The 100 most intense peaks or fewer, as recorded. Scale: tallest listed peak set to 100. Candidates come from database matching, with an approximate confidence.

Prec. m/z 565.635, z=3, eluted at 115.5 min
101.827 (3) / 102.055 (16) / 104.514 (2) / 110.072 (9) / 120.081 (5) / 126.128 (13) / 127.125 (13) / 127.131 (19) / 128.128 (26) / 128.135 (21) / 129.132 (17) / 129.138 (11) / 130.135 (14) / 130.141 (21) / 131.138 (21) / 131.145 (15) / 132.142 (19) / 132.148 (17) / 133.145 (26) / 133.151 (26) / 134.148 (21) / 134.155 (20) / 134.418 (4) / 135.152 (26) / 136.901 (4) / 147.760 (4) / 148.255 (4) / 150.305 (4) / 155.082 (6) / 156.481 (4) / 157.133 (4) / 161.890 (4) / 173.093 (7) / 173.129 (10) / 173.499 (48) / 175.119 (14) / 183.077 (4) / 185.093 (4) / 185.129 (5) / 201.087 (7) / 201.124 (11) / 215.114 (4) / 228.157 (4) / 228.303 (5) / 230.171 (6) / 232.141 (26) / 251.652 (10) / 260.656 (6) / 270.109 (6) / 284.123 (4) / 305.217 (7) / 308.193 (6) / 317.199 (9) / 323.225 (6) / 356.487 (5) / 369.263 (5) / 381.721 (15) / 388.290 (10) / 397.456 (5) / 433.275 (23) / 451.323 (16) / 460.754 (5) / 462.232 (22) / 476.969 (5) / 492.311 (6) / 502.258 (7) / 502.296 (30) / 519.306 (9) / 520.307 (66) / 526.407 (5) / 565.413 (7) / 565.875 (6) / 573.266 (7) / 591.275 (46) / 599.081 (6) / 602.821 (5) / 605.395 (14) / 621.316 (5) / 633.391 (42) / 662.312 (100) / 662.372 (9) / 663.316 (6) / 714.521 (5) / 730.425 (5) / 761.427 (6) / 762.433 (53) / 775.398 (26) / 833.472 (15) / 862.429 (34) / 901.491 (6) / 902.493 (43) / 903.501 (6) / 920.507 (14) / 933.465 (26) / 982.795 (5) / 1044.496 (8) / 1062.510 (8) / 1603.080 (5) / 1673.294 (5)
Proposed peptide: (+304.21)-QSLEASLAETEGR - 99%
Modified residues: a TMTpro tag on the N-terminus; Chemical formula: C64[13C]7H120N18[15N]2O27; Monoisotopic mass: 1693.8807 Da; Intensity explained: 76%; Cleavages seen: 11 of 12; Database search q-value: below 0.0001; Neutral mass: 1693.883 Da; Order not shown by the fragments: T10-E11
Peak annotations: 102.055 is imm E; 126.128 is reporter ion; 127.125 is reporter ion; 127.131 is reporter ion; 128.128 is reporter ion; 128.135 is reporter ion; 129.132 is reporter ion; 129.138 is reporter ion; 130.135 is reporter ion; 130.141 is reporter ion; 131.138 is reporter ion; 131.145 is reporter ion; 132.142 is reporter ion; 132.148 is reporter ion; 133.145 is reporter ion; 133.151 is reporter ion; 134.148 is reporter ion; 134.155 is reporter ion; 135.152 is reporter ion; 157.133 is internal LA-CO; 173.093 is internal EA-CO; 173.129 is internal SL-CO; 175.119 is y1; 183.077 is internal EA-H2O; 185.129 is internal LA; 201.087 is internal EA; 201.124 is internal SL; 215.114 is y2-NH3; 232.141 is y2; 305.217 is tag ion; 433.275 is b1; 462.232 is y4; 492.311 is a2; 502.296 is b2-H2O; 520.307 is b2; 573.266 is y5-H2O; 591.275 is y5; 605.395 is a3; 633.391 is b3; 662.312 is y6; 663.316 is y6 isotope; 762.433 is b4; 775.398 is y7; 833.472 is b5; 862.429 is y8; 902.493 is b6-H2O; 903.501 is b6-H2O isotope; 920.507 is b6; 933.465 is y9; 1044.496 is y10-H2O; 1062.510 is y10

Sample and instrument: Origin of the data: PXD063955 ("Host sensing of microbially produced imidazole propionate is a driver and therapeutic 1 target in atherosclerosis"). Source species: Mus musculus. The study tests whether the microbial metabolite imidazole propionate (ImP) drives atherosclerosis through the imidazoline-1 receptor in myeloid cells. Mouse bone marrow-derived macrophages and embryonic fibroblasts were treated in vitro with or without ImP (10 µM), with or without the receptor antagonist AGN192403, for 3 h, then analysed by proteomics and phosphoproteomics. Protease: trypsin. Instrument: Orbitrap Fusion; fragmentation: HCD.